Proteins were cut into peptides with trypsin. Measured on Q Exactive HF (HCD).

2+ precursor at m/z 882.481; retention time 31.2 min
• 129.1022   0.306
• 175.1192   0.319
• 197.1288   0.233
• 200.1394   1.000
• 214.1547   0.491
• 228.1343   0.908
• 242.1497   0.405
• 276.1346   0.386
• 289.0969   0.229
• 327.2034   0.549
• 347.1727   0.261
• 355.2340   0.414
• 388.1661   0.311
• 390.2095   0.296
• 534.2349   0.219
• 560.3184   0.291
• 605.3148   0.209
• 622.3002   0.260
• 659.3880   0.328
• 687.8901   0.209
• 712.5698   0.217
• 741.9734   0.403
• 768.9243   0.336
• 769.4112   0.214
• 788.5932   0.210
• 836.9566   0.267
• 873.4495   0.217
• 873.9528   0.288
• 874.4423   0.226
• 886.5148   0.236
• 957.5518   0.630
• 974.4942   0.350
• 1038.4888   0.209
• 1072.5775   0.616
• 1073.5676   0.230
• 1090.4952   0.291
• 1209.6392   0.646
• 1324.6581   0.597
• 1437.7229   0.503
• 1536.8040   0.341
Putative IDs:
1. [Carbamidomethyl]-AVVLDHDANIVAVSQR [long shot, 35%]
2. another sequence or form [likely, 65%]
Measured neutral mass: 1762.947 Da
What each peak is: 175.1192 = y1, 200.1394 = a2, 228.1343 = b2, 327.2034 = b3, 390.2095 = y3, 560.3184 = y5, 605.3148 = y11++, 659.3880 = y6, 768.9243 = y14++, 873.9528 = p-NH3++, 886.5148 = y8, 957.5518 = y9, 1072.5775 = y10, 1209.6392 = y11, 1324.6581 = y12, 1437.7229 = y13, 1536.8040 = y14